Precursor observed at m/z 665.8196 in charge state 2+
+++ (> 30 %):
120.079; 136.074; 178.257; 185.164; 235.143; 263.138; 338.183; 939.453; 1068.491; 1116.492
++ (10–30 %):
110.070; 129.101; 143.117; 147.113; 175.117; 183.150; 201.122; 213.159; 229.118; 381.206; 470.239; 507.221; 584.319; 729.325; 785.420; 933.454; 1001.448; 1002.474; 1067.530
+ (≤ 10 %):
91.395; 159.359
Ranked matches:
1) YVEPLFEDYR (0.99)
PTMs: none | Elemental formula: C63H87N13O19 | Precursor error: +0.4 ppm | Cleavages seen: 5 of 9 | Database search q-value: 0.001
Fragment matches: 939.453 [y7], 235.143 [a2], 136.074 [immonium Y], 263.138 [b2], 338.183 [y2], 1068.491 [y8], 120.079 [immonium F], 729.325 [y5], 175.117 [y1], 229.118 [VE internal], 584.319 [b5-H2O], 201.122 [VE-CO internal], 470.239 [y7^2]

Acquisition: Experimental condition: organism: Saccharomyces cerevisiae. Protease used: trypsin. Fragmentation was done with HCD.